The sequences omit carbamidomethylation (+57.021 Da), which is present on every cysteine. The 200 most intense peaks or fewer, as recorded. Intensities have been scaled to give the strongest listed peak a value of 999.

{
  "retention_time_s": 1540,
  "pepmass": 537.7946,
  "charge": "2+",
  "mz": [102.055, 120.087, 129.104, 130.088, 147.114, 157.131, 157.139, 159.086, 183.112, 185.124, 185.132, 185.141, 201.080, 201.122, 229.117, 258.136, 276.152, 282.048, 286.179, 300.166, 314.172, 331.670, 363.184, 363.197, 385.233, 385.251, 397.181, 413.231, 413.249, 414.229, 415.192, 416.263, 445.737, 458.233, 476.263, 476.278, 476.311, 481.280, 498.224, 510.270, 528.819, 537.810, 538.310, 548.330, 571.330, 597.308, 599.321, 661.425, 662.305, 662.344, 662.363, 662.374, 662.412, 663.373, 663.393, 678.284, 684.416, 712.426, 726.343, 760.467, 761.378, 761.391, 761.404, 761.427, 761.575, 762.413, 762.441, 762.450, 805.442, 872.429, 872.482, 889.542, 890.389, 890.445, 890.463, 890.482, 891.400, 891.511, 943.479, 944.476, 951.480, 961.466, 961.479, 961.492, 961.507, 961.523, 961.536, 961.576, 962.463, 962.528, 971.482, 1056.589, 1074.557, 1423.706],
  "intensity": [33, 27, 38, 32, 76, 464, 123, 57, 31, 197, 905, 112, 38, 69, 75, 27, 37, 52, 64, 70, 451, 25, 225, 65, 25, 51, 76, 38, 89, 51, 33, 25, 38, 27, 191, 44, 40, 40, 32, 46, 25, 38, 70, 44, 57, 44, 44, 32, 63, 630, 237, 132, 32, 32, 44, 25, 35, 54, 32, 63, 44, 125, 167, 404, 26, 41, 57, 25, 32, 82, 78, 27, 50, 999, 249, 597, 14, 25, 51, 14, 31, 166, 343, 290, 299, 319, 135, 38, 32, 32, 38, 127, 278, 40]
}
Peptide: LAEVWLSEK (99%)
Modified residues: none | Calculated mass: 1073.5757 Da | Precursor error: -1.0 ppm | Share of listed intensity explained: 38% | Bonds covered: 8 of 8 | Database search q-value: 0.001 | Measured neutral mass: 1073.575 Da | Order taken from the database: none
Peak identities: imm. E (102.055), y1-H2O+ (129.104), y1-NH3+ (130.088), y1+ (147.114), a2+ (157.131), b2+ (185.132), y2+ (276.152), a3+ (286.179), b3+ (314.172), y3+ (363.184), b4+ (413.249), y7++ (445.737), y4+ (476.278), a5+ (571.330), b5+ (599.321), y5+ (662.344), y6+ (761.427), y7+ (890.463), y8-H2O+ (943.479), y8-H2O+ isotope (944.476), y8+ (961.492)

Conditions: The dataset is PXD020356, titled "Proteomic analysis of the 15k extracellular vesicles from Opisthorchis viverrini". Sample origin: Opisthorchis viverrini. Sample details: material: extracellular vesicles pelleting at 15,000 g (microvesicles); extract: EV cargo (luminal) proteins. The peptides come from proteins digested with trypsin. Mass spectrometer used: TripleTOF 6600.